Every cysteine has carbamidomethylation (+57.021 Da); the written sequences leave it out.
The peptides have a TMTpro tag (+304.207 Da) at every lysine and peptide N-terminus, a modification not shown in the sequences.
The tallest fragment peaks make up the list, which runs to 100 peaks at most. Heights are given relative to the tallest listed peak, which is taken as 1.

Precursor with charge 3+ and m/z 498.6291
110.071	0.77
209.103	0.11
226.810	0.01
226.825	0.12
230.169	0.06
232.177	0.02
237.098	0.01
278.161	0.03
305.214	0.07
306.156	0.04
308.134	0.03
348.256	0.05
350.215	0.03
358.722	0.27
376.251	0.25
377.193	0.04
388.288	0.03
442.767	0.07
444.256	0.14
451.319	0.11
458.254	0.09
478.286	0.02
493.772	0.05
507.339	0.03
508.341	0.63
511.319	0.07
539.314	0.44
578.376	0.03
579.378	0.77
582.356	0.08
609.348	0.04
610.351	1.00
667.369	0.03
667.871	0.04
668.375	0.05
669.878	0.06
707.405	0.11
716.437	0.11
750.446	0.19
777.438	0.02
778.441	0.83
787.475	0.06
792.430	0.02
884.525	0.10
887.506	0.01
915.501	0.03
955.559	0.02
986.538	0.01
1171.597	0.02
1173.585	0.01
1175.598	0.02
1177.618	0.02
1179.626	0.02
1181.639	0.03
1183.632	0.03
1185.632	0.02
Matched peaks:
451.319 y_1
508.341 y_2
579.378 y_3
716.437 y_4
358.722 y_4^2
787.475 y_5
884.525 y_6
442.767 y_6^2
955.559 y_7
478.286 y_7^2
376.251 b_1
539.314 b_2
610.351 b_3
707.405 b_4
778.441 b_5
915.501 b_6
458.254 b_6^2
986.538 b_7
493.772 b_7^2
348.256 a_1
511.319 a_2
582.356 a_3
750.446 a_5
887.506 a_6
209.103 int. AH
306.156 int. PAH
377.193 int. APAH
110.071 Imm-H
305.214 whole tag
Leading candidate: AYAPAHAGK (99%)
Elemental formula: C56[13C]14H110N14[15N]4O17; Monoisotopic mass: 1492.8647 Da; Error: +0.5 ppm; Explained intensity: 87%; Order not fixed by the main ion series: none

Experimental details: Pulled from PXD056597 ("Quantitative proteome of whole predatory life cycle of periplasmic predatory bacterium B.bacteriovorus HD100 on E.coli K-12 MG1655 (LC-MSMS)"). Organism of origin: Bdellovibrio bacteriovorus HD100. Conditions of this sample: strain: HD100 and K-12 MG1655; material: cell pellet; genotype: wild type; medium: Ca/HEPES buffer. The proteins underwent trypsin digestion. Tandem mass spectra were obtained on Orbitrap Fusion Lumos.